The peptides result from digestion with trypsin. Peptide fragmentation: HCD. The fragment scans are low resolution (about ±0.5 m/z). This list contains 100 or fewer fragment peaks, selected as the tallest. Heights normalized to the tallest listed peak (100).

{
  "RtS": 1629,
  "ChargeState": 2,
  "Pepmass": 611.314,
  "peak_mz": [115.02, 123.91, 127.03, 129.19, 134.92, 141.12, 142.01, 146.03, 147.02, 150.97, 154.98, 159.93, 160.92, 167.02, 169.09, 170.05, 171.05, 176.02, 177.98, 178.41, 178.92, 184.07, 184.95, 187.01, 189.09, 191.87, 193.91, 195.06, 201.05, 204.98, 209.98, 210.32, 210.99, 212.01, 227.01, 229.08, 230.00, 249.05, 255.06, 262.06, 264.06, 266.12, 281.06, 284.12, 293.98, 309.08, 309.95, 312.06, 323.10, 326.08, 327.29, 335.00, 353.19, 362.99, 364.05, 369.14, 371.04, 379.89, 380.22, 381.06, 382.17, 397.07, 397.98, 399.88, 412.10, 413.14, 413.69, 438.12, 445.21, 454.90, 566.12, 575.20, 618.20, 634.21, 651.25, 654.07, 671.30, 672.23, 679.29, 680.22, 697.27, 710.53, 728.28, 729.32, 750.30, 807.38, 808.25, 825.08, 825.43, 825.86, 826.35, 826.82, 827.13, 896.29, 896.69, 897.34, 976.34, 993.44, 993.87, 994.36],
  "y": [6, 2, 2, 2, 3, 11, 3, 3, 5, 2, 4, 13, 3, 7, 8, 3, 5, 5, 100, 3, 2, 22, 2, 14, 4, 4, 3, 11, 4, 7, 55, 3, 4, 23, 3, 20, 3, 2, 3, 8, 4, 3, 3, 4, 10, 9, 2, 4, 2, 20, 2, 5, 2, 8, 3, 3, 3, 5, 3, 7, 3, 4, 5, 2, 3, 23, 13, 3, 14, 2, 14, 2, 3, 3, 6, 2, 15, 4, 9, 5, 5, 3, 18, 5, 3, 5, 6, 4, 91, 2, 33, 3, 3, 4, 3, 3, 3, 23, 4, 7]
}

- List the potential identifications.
  NNPAPGPEGQLK (very high)

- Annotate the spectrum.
  y1	147.02
a2	201.05
b2-17	212.01
b2	229.08
b3-17	309.08
b3	326.08
a4	369.14
b4	397.07
y8^2	413.14
y4	445.21
y6	671.30
y6 iso1	672.23
y7	728.28
y7 iso1	729.32
y8-18	807.38
y8	825.43
y10	993.44